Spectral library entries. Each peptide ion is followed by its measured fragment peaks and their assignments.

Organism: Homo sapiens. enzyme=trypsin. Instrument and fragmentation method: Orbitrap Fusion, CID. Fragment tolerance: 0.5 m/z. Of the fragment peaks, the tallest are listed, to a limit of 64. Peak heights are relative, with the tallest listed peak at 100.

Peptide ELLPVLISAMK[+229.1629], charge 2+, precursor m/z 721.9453
215.17	3	a2
242.99	2	b2
356.11	6	b3
375.50	2	?
376.20	25	y1
423.21	6	?
504.24	5	?
506.35	3	?
507.28	53	y2
508.22	2	y2 13C
534.32	6	b5-H2O
535.27	3	?
544.32	100	y8^2+
552.22	7	b5
560.39	2	?
578.30	26	y3
579.21	2	y3 13C
600.78	23	y9^2+
614.77	3	?
647.30	11	y4-H2O or b6-H2O
648.10	2	?
665.34	94	y4 or b6
666.46	2	?
700.71	11	?
702.98	2	?
703.90	3	?
709.83	3	?
710.57	4	?
712.94	11	precursor-H2O^2+
740.56	5	?
746.60	4	?
748.09	2	?
750.47	4	a7
752.37	4	?
760.38	11	y5-H2O or b7-H2O
763.04	4	?
777.63	3	?
778.48	64	y5 or b7
779.51	5	?
784.40	4	?
805.30	4	?
807.41	2	?
823.41	2	?
829.09	2	?
831.28	4	?
847.42	4	b8-H2O
865.53	15	b8
866.58	3	b8 13C
891.48	16	y6
893.98	2	?
900.48	3	?
918.53	13	b9-H2O
936.53	21	b9
939.45	3	?
940.61	2	?
954.42	4	?
967.84	3	?
990.45	3	?
1067.50	20	b10
1087.61	43	y8
1088.58	4	y8 13C
1119.53	2	?
1190.62	10	?
1191.55	2	?
Certainty: 99%

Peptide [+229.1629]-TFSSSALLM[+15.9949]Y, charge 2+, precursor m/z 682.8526
261.07	2	?
265.07	3	?
283.04	2	?
311.06	2	y2-H2O
329.04	19	y2
372.29	8	?
374.17	2	?
376.21	5	?
433.20	3	?
442.05	13	y3
455.22	4	?
462.16	2	?
464.35	31	?
478.23	3	b2
490.21	9	?
503.66	4	?
518.72	25	?
555.13	5	y4
560.35	4	?
564.99	4	?
569.33	18	?
574.00	2	?
583.20	6	?
591.59	5	?
592.29	100	?
624.18	4	a4
630.25	3	?
634.00	2	?
650.69	8	?
652.21	4	b4
652.90	3	?
656.47	9	?
660.32	5	?
664.81	4	?
667.20	2	?
670.78	8	?
673.82	14	precursor-H2O^2+
676.72	6	?
718.60	3	?
730.33	3	?
735.36	3	?
739.30	3	b5
743.20	2	?
762.29	2	?
779.01	8	?
780.11	3	?
781.59	2	?
808.45	5	?
810.27	10	b6
831.83	6	?
846.44	4	?
855.29	4	?
874.79	3	?
909.47	11	?
910.34	4	?
923.36	23	b7
924.33	2	b7 13C
927.49	8	?
928.42	2	?
1018.43	2	b8-H2O
1036.46	44	b8
1037.41	4	b8 13C
1119.60	19	?
1120.58	8	?
Certainty: 99%

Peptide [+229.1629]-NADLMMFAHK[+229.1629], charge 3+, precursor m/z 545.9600
230.10	9	?
251.11	8	?
257.20	28	y2^2+
288.13	9	?
292.55	13	?
320.18	6	?
329.32	13	?
347.28	6	?
366.30	17	y4^2+
368.26	10	?
376.36	71	y1
377.39	9	y1 13C
385.72	35	?
393.39	7	?
417.99	6	?
431.98	25	?
433.26	23	?
453.18	8	b6^2+
471.96	19	?
472.99	10	?
475.01	7	?
503.95	5	?
505.55	6	?
506.25	11	?
513.29	46	y2
514.23	9	y2 13C
520.27	38	?
527.00	5	b7^2+
530.28	25	b3
534.12	6	?
536.80	10	?
540.10	100	precursor-H2O^3+
553.75	12	?
558.86	10	?
584.30	25	y3
602.28	15	y8-H2O^2+
603.05	6	?
616.91	13	?
625.36	10	b4-H2O
626.29	6	?
630.85	20	b9^2+
639.89	8	?
643.30	9	b4
644.26	5	b4 13C
663.59	7	?
693.34	13	?
694.36	8	?
698.49	10	?
731.47	11	y4
739.91	6	?
740.83	9	?
774.37	36	b5
775.35	9	b5 13C
803.36	10	?
866.38	45	?
867.32	14	?
905.43	26	b6
906.35	11	b6 13C
942.69	5	?
979.46	20	?
980.50	7	?
1052.39	7	b7
1123.51	16	b8
1124.42	5	b8 13C
Certainty: 90%